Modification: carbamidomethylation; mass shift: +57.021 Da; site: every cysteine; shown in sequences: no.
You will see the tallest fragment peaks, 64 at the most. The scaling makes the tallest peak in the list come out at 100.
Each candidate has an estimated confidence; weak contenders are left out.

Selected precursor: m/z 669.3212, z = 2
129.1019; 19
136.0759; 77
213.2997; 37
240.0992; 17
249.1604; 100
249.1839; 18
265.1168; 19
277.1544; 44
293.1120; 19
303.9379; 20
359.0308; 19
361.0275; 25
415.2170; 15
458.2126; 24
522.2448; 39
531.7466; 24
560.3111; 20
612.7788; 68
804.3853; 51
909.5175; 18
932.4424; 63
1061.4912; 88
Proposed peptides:
  IYEQDEEKQR (prob. 99%)
Modifications: none
Calculated mass: 1336.6259 Da
Precursor error: +1.4 ppm
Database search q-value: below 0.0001
Protein: Glyoxalase domain-containing protein 4 (Glod4, Q9CPV4)
Location: 163-172
Species: Mus musculus
Observed mass: 1336.628 Da
Stretches of unproven order: D5-E6, E7-R10
Assigned peaks:
mz,ion
560.3111,y4
804.3853,y6
932.4424,y7
1061.4912,y8
612.7788,y9(2+)
277.1544,b2
458.2126,y7-17(2+)
522.2448,y8-18(2+)
249.1604,a2
265.1168,int. YE-28
293.1120,int. YE
136.0759,immonium Y

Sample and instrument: Source organism: Mus musculus. Protease used: trypsin. The measurements used Q Exactive HF as the mass spectrometer and HCD for fragmentation.